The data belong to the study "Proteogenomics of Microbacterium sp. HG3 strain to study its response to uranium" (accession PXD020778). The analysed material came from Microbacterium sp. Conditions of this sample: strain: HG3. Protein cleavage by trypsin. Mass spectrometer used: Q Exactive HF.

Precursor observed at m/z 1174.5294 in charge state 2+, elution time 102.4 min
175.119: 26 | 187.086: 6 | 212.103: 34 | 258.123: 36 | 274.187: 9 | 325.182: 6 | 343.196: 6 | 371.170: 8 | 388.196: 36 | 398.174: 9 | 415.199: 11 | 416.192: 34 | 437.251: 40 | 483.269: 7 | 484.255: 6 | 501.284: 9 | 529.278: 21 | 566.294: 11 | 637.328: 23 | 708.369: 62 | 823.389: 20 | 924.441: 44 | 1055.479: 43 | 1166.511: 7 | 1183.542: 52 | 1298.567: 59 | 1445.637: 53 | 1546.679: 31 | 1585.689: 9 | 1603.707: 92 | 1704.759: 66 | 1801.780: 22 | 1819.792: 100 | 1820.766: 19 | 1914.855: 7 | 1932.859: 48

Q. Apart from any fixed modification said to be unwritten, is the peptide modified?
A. Negative.

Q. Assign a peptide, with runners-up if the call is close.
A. GTAWLDTGTFDQMTDAAEYVR
Assignment confidence: very strong

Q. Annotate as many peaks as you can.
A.
y1	175.119
b3-H2O	212.103
int(AW)	258.123
y2	274.187
a4	388.196
int(WLD)	415.199
b4	416.192
y3	437.251
a5	501.284
b5	529.278
y4	566.294
y5	637.328
y6	708.369
y7	823.389
y8	924.441
y9	1055.479
y10-NH3	1166.511
y10	1183.542
y11	1298.567
y12	1445.637
y13	1546.679
y14-H2O	1585.689
y14	1603.707
y15	1704.759
y16-H2O	1801.780
y16	1819.792
y17-H2O	1914.855
y17	1932.859

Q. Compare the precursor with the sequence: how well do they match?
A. By calculation the m/z is 1174.5286, which means an error of +0.7 ppm.

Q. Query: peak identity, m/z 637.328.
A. The ion y5 accounts for m/z 637.328: the last 5 residues (AEYVR), charge 1+.

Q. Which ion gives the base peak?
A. For m/z 1819.792, the assignment is y16: the last 16 residues (DTGTFDQMTDAAEYVR), charge 1+.

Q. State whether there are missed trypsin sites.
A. None present.